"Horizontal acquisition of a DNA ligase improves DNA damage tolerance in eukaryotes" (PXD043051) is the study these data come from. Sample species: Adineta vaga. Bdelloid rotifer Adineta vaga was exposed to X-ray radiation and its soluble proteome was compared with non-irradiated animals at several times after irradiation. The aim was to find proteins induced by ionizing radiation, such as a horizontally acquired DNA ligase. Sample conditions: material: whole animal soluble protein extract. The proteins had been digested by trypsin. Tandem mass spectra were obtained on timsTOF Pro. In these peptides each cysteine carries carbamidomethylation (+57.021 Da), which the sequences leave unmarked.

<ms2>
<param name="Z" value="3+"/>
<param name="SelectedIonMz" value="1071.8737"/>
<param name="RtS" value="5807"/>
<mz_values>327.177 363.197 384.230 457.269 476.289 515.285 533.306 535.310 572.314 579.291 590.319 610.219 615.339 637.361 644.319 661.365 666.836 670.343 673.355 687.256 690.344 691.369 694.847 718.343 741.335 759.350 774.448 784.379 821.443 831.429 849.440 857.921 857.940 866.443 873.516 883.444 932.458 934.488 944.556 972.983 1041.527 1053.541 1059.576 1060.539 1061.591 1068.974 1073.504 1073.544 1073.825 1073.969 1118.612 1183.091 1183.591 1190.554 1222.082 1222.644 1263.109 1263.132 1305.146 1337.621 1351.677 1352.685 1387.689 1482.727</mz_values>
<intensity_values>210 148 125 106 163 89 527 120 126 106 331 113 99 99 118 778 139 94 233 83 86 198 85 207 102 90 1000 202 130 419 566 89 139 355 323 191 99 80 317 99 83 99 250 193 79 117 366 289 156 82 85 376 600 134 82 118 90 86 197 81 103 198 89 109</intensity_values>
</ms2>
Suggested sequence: IELSFTGTPDSTVGLNVMEYDAVIQGLSTR
How sure: probable
PTMs: none
Elemental formula: C140H225N35O49S
Share of listed intensity explained: 55%
Precursor neutral mass: 3212.599 Da
Stretches of unproven order: I1-F5, G7-T8, P9-V17, S28-R30
Peaks accounted for: y3 363.20 | y4 476.29 | y5 533.31 | y6 661.37 | y7 774.45 | y8 873.52 | y9 944.56 | y10 1059.58 | y11 1222.64 | y12 1351.68 | y13 1482.73 | y22^2+ 1183.09 | b5 590.32 | b6 691.37 | b8 849.44 | b5-18 572.31 | b6-18 673.36 | b8-18 831.43 | b14-18 1387.69 | a8 821.44 | y22^2+ iso1 1183.59